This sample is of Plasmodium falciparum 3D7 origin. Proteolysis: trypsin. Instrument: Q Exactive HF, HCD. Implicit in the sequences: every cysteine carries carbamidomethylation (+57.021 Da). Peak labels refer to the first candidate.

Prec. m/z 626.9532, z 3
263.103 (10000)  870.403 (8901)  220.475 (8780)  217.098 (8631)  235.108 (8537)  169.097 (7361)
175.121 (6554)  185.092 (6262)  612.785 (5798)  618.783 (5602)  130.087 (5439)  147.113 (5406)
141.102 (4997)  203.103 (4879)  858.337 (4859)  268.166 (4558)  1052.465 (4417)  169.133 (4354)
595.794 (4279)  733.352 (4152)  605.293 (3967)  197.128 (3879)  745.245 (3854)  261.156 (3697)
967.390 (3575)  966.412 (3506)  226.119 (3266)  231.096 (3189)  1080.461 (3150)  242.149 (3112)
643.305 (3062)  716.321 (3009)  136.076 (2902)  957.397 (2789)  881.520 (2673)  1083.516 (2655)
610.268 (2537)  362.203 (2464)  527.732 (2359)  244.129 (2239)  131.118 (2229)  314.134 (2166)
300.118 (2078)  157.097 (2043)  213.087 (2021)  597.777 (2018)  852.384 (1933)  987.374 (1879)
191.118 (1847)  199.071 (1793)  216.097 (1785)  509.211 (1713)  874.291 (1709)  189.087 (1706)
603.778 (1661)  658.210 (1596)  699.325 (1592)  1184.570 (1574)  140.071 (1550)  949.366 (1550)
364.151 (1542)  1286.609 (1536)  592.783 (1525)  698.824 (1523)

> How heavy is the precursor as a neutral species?
Neutral mass: 1877.838 Da; formula: (m/z − 1.00728) × 3.

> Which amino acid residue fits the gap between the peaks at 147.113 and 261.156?
A gap of 114.043 fits asparagine (N), residue mass 114.043.

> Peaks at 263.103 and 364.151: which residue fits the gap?
Here the gap is 101.048, a match for threonine (T) with its residue mass of 101.048.

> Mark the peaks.
147.113 y1 +K; 261.156 y2 +N; 362.203 y3 +T; 605.293 y5 +NE; 733.352 y6 +Q; 870.403 y7 +H; 1083.516 y9 +NV; 1184.570 y10 +T; 592.783 y10^2; 643.305 y11^2 +T; 263.103 b2 +FD; 364.151 b3 +T; 130.087 y1-NH3; 244.129 y2-NH3; 716.321 y6-NH3; 852.384 y7-H2O; 698.824 y12-H2O^2; 699.325 y12-NH3^2; 235.108 a2; 509.211 internal-HQNE

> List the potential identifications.
FDTTETTNVHQNETNK
Assignment confidence: very high, 99%

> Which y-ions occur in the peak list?
y1, y2, y3, y5, y6, y7, y9, y10 and y11.